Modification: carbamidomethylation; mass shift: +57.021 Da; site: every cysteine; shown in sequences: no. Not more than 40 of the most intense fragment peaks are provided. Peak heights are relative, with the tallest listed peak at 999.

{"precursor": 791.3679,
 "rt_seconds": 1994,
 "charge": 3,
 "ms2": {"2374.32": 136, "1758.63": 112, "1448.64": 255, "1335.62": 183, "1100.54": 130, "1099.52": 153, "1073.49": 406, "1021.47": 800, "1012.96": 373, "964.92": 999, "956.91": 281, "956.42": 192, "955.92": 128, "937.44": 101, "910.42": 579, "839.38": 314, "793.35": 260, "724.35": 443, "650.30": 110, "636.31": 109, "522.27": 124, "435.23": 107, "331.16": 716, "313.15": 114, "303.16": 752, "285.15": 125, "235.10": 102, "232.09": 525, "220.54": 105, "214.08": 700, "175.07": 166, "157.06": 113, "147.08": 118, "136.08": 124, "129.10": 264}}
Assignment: SSGVIGSAQHNNFYADTTSPYR, probability 99%
Modifications: none
Monoisotopic mass: 2371.0829 Da
Error: -0.4 ppm
Matched intensity: 84%
Cleavages seen: 12 of 21
Source protein: Ral GTPase-activating protein subunit alpha/beta N-terminal domain-containing protein (hgap-2, A0A1I6CM66)
Position in protein: 634-655
Taxon: Caenorhabditis elegans
Measured neutral mass: 2371.082 Da
Residues the ladder does not order: G6-Q9, N11-F13, P20-R22
Peak annotations: immonium Y (136.08), a2 (147.08), b2-H2O (157.06), b2 (175.07), b3-H2O (214.08), b3 (232.09), a4 (303.16), b4-H2O (313.15), b4 (331.16), y3 (435.23), y4 (522.27), b13^2 (650.30), y6 (724.35), y13^2 (793.35), y7 (839.38), y8 (910.42), y17-H2O^2 (955.92), y17-NH3^2 (956.42), y17^2 (964.92), y18-NH3^2 (1012.96), y18^2 (1021.47), y9 (1073.49), y20^2 (1099.52), y12 (1448.64)

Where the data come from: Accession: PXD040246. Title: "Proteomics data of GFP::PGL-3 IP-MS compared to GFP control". The analysed material came from Caenorhabditis elegans. Experimental condition: material: embryos; treatment: heat stress (26 °C); extract: GFP-Trap immunoprecipitation. The protease used was trypsin. Note that the data were acquired on Orbitrap Exploris 480 with HCD fragmentation.